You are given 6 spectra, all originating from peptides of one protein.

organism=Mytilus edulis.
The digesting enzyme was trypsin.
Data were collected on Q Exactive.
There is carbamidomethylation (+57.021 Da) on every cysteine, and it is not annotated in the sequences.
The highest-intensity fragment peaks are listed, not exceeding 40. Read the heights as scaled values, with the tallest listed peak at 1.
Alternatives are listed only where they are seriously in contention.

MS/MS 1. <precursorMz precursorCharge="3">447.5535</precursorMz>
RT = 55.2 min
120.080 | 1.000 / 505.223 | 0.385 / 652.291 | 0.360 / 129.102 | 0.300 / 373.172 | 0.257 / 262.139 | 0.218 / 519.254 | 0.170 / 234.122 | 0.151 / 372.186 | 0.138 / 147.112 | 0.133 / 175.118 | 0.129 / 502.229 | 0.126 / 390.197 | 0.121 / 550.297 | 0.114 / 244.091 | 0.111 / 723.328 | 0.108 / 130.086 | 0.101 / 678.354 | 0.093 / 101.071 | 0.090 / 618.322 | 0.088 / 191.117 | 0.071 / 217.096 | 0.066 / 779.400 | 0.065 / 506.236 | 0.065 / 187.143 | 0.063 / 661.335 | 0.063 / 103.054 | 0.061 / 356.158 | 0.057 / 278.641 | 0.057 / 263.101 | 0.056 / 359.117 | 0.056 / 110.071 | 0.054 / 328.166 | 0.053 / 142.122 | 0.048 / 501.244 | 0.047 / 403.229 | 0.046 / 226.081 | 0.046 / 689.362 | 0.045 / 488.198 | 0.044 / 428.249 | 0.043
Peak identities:
147.112 → y1+ +K
262.139 → y2+ +D
390.197 → y3+ +Q
505.223 → y4+ +D
652.291 → y5+ +F
723.328 → y6+ +A
519.254 → b4+
618.322 → b5+ +V
689.362 → b6+ +A
129.102 → y1-H2O+
130.086 → y1-NH3+
372.186 → y3-H2O+
373.172 → y3-NH3+
488.198 → y4-NH3+
501.244 → b4-H2O+
502.229 → b4-NH3+
234.122 → a2+
244.091 → int DQ
263.101 → int FD
359.117 → int DQD
428.249 → int KEVA
101.071 → imm(Q)
120.080 → imm(F)
ID: NFKEVAFDQDK, almost certain, 99%

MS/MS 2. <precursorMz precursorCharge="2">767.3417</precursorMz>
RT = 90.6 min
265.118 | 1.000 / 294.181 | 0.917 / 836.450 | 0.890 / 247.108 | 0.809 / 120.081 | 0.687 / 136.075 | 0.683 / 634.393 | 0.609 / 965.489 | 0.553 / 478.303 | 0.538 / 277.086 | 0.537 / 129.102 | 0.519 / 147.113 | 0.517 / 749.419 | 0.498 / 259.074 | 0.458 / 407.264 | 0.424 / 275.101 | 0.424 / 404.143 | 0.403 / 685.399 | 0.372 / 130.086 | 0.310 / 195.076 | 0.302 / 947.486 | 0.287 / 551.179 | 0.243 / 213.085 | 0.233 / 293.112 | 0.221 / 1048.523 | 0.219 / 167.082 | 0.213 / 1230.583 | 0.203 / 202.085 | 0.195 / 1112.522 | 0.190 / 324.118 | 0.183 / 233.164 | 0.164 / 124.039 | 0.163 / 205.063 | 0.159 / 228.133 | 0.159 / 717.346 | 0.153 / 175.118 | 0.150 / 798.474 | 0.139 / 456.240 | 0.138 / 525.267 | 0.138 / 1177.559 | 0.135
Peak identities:
147.113 → y1+ +K
294.181 → y2+ +F
407.264 → y3+ +L
478.303 → y4+ +A
634.393 → y6+ +GV
749.419 → y7+ +D
836.450 → y8+ +S
965.489 → y9+ +E
1112.522 → y10+ +M(ox)
293.112 → b2+ +EY
129.102 → y1-H2O+
130.086 → y1-NH3+
947.486 → y9-H2O+
1048.523 → y10-CH4SO+
275.101 → b2-H2O+
404.143 → b3-H2O+
551.179 → b4-H2O+
265.118 → a2+
228.133 → int GVA
259.074 → int EM(ox)-H2O
277.086 → int EM(ox)
120.081 → imm(F)
136.075 → imm(Y)
ID: EYEM(ox)ESDGVALFK, almost certain, 99%

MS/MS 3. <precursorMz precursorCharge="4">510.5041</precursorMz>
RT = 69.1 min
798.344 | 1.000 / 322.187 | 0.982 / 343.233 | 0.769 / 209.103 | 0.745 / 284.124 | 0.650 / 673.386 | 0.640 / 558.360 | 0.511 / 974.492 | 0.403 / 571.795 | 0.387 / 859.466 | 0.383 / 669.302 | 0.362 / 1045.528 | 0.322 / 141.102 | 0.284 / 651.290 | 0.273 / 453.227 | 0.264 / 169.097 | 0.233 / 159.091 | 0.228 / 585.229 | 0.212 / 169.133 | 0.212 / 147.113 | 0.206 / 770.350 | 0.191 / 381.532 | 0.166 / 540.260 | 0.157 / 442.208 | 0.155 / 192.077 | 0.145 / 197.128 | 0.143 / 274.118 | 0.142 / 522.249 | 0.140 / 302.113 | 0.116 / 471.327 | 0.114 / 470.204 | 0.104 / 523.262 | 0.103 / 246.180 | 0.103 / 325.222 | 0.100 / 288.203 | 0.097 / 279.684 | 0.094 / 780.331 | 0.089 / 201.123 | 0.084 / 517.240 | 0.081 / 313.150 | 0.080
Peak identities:
147.113 → y1+ +K
246.180 → y2+ +V
343.233 → y3+ +P
471.327 → y4+ +K
558.360 → y5+ +S
279.684 → y5++
673.386 → y6+ +D
859.466 → y7+ +W
974.492 → y8+ +D
1045.528 → y9+ +A
571.795 → y10++ +P
381.532 → y10+++
209.103 → b2+ +AH
322.187 → b3+ +L
453.227 → b4+ +M
540.260 → b5+ +S
669.302 → b6+ +E
798.344 → b7+ +E
325.222 → y3-H2O+
522.249 → b5-H2O+
651.290 → b6-H2O+
780.331 → b7-H2O+
770.350 → a7+
141.102 → int PA-CO
169.097 → int PA
169.133 → int VP-CO
197.128 → int VP
274.118 → int DW-CO
284.124 → int PAD
302.113 → int DW
470.204 → int PADW
517.240 → int WDSK
585.229 → int PADWD
159.091 → imm(W)
ID: AHLMSEEVPADWDSKPVK, almost certain, 99%

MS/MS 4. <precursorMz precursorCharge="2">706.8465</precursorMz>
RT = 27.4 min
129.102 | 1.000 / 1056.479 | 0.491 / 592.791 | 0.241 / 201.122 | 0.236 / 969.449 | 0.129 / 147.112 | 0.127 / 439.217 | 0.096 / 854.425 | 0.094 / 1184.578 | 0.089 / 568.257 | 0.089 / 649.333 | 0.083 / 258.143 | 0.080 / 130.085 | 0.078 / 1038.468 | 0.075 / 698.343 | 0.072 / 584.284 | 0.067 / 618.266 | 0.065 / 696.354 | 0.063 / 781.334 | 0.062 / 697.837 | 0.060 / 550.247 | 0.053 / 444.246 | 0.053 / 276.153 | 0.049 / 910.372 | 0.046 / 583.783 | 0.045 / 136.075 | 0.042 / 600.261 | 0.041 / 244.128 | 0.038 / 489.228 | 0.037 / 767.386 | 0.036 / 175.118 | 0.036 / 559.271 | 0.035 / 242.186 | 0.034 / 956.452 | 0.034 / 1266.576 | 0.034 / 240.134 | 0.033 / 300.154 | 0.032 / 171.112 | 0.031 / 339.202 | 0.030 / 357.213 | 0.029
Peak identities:
147.112 → y1+ +K
276.153 → y2+ +E
439.217 → y3+ +Y
568.257 → y4+ +E
696.354 → y5+ +K
767.386 → y6+ +A
854.425 → y7+ +S
969.449 → y8+ +D
1056.479 → y9+ +S
1184.578 → y10+ +K
592.791 → y10++
649.333 → y11++ +L
357.213 → b3+ +DLK
444.246 → b4+ +S
559.271 → b5+ +D
1266.576 → b11+
129.102 → y1-H2O+
130.085 → y1-NH3+
258.143 → y2-H2O+
550.247 → y4-H2O+
1038.468 → y9-H2O+
583.783 → y10-H2O++
584.284 → y10-NH3++
339.202 → b3-H2O+
956.452 → b9-H2O+
201.122 → a2+
697.837 → parent-H2O++
698.343 → parent-NH3++
242.186 → int LK
136.075 → imm(Y)
ID: DLKSDSAKEYEK, almost certain, 99%

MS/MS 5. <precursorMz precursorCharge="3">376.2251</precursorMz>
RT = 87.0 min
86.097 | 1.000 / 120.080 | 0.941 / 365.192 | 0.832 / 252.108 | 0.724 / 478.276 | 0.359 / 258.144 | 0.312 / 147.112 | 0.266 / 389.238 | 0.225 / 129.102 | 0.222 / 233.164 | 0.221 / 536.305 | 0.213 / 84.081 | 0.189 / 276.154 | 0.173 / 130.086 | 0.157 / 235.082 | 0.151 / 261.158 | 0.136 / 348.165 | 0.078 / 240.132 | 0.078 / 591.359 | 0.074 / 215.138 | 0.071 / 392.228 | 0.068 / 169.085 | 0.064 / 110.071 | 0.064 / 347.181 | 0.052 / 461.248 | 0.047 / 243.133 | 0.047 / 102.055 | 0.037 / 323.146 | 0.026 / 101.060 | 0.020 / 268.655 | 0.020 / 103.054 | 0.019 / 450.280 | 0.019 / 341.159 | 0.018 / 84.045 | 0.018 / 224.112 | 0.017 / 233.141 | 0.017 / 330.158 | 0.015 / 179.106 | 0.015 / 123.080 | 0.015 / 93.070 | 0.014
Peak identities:
147.112 → y1+ +K
276.154 → y2+ +E
389.238 → y3+ +L
536.305 → y4+ +F
268.655 → y4++
252.108 → b2+ +NH
365.192 → b3+ +I
478.276 → b4+ +L
591.359 → b5+ +L
129.102 → y1-H2O+
130.086 → y1-NH3+
258.144 → y2-H2O+
235.082 → b2-NH3+
347.181 → b3-H2O+
348.165 → b3-NH3+
461.248 → b4-NH3+
224.112 → a2+
450.280 → a4+
215.138 → int LE-CO
233.164 → int LF-CO
243.133 → int LE
261.158 → int LF
84.045 → imm(E-H2O)
84.081 → imm(K-NH3)
86.097 → imm(L/I)
102.055 → imm(E)
110.071 → imm(H)
120.080 → imm(F)
ID: NHILLFLEK, almost certain, 99%

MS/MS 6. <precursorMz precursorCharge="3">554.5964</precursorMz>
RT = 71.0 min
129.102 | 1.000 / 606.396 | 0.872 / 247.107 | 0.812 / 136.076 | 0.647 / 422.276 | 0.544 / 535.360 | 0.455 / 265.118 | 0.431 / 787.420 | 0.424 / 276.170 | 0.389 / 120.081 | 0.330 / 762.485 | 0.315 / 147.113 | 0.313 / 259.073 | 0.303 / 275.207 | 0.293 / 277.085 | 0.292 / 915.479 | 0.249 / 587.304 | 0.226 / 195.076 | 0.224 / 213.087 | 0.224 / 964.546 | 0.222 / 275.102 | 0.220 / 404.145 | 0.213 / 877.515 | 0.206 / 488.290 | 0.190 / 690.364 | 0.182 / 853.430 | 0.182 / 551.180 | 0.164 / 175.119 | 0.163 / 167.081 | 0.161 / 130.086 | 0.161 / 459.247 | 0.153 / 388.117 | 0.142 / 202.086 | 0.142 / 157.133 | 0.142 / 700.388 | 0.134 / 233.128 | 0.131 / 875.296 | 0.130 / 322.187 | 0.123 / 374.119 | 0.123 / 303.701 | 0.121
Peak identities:
147.113 → y1+ +K
275.207 → y2+ +K
422.276 → y3+ +F
535.360 → y4+ +L
606.396 → y5+ +A
303.701 → y5++
762.485 → y7+ +GV
877.515 → y8+ +D
964.546 → y9+ +S
129.102 → y1-H2O+
130.086 → y1-NH3+
275.102 → b2-H2O+
404.145 → b3-H2O+
551.180 → b4-H2O+
265.118 → a2+
259.073 → int EM(ox)-H2O
276.170 → int FK
277.085 → int EM(ox)
120.081 → imm(F)
136.076 → imm(Y)
ID: EYEM(ox)ESDGVALFKK, almost certain, 99%

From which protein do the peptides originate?
Protein disulfide-isomerase (MEDL_49254, A0A8S3TYR7).

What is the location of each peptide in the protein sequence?
DLKSDSAKEYEK (159-170), EYEMESDGVALFK (191-203), EYEMESDGVALFKK (191-204), NHILLFLEK (251-259), AHLMSEEVPADWDSKPVK (349-366), NFKEVAFDQDK (372-382).

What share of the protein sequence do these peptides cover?
Sequence coverage: 64/497 residues, 13%.